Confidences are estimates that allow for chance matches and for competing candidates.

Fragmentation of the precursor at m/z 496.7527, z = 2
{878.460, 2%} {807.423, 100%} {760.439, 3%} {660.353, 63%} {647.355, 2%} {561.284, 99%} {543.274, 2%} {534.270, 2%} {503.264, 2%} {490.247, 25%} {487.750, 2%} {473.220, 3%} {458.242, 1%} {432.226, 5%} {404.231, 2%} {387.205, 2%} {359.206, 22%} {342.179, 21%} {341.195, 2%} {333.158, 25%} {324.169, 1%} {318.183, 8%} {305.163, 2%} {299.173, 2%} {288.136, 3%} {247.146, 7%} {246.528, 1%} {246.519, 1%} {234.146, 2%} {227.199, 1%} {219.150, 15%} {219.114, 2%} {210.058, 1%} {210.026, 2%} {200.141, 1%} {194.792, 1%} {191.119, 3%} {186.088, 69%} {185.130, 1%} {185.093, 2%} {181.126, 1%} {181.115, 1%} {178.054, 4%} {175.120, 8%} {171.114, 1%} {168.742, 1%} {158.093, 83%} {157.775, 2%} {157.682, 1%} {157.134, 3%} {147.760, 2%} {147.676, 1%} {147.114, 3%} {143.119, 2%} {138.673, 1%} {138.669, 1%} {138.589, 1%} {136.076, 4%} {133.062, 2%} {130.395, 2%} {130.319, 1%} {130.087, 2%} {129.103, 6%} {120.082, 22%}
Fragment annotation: 120.082 immonium F; 143.119 int(VA-CO); 158.093 a2; 171.114 int(VA); 175.120 y1; 185.093 int(PS); 186.088 b2; 191.119 int(AF-CO); 219.114 int(AF); 219.150 int(FV-CO); 247.146 int(FV); 305.163 a3; 318.183 int(AFV); 333.158 b3; 341.195 y3-H2O; 342.179 y3-NH3; 359.206 y3; 404.231 a4; 432.226 b4; 473.220 y4-NH3; 487.750 parent-H2O++; 490.247 y4; 503.264 b5; 543.274 y5-H2O; 561.284 y5; 660.353 y6; 807.423 y7; 878.460 y8
Matches:
* [+57.0215]-GAFVAMPSR | fairly confident
PTMs: carbamidomethylation on the N-terminus | Chemical formula: C43H69N13O12S | Calculated monoisotopic mass: 991.4909 Da | Precursor error: -0.1 ppm | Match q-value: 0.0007 | Protein: Putative septation protein SpoVG (spoVG, Q1PZC8) | Residues: 45-53 | Organism: Kuenenia stuttgartiensis | Order not fixed by the main ion series: P7-S8

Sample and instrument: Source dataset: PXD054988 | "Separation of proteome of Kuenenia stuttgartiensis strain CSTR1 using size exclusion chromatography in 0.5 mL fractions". Taxonomy: Candidatus Kuenenia stuttgartensis. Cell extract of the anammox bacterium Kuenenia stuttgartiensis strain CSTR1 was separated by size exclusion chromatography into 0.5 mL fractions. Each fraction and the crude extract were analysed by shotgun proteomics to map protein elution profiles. The sample: run type: fraction series; strain: CSTR1; material: cell extract; extract: size exclusion fraction F4 (0.5 mL); fraction: F4. The protease used was trypsin. Spectra from Orbitrap Fusion, fragmentation method HCD.